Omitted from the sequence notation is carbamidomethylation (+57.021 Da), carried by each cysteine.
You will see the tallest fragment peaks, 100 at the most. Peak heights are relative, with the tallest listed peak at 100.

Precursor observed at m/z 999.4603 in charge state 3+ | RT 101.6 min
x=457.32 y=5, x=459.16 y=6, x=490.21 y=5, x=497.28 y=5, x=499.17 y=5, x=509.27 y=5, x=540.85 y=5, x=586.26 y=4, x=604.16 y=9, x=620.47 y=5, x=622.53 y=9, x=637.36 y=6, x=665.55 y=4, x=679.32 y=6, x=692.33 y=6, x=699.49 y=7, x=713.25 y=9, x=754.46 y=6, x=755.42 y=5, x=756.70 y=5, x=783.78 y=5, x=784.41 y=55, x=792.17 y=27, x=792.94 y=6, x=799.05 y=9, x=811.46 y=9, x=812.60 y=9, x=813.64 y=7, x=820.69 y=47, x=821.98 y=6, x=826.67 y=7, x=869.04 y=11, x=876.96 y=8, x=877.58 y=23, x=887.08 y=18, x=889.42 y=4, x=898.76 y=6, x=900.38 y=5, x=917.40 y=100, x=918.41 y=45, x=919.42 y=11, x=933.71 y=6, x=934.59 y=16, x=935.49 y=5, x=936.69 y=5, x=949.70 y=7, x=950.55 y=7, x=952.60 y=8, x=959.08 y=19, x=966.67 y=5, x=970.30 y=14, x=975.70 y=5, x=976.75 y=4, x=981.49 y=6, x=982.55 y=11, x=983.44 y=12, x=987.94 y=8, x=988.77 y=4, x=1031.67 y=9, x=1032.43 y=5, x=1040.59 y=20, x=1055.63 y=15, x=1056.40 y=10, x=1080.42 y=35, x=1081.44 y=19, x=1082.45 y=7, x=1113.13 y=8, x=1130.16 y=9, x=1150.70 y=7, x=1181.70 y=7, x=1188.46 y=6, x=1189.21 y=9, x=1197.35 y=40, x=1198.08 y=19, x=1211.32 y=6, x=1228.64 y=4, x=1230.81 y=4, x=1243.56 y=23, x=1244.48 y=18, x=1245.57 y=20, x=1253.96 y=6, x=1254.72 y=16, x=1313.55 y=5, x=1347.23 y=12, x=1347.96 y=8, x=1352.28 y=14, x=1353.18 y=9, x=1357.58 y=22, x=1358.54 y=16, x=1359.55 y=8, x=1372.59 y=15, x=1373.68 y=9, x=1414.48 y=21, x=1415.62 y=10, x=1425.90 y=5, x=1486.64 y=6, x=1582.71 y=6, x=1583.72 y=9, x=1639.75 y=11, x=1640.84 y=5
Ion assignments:
692.33 → y6
917.40 → y8
459.16 → y8^2
1080.42 → y9
1243.56 → y10
1372.59 → y11
1582.71 → y13
792.17 → y13^2
1639.75 → y14
820.69 → y14^2
876.96 → y15^2
1055.63 → y18^2
1113.13 → y19^2
1197.35 → y21^2
1347.23 → y24^2
490.21 → b4
604.16 → b5
1357.58 → b12
679.32 → b12^2
1414.48 → b13
877.58 → b16^2
959.08 → b17^2
1040.59 → b18^2
1181.70 → b21^2
1352.28 → b24^2
900.38 → y8-17
811.46 → y14-18^2
982.55 → y17-18^2
622.53 → y10^2 or b11^2
918.41 → y8 M+1
1081.44 → y9 M+1
1358.54 → b12 M+1
1373.68 → y11 M+1
1415.62 → b13 M+1
1640.84 → y14 M+1
Plausible peptides: {"CE[Methyl]GENPADKDNIGPIEYYPQGGFHFK": "likely, 80%", "CEGE[Methyl]NPADKDNIGPIEYYPQGGFHFK": "long shot, 10%"}
Positional isomers that this scan does not fully resolve.
Observed mass: 2995.359 Da

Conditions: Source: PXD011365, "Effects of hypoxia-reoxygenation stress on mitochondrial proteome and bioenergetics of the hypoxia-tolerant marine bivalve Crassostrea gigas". The material is from Magallana gigas. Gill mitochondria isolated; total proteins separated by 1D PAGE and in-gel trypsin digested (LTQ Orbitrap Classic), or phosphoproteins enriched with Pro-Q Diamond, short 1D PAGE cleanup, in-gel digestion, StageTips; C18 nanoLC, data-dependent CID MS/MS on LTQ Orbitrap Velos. Recorded for this sample: material: gill mitochondria; extract: phosphoprotein-enriched mitochondrial proteins. For digestion, trypsin was used. The data were collected using CID fragmentation. MS2 resolution: low (0.5 m/z tolerance).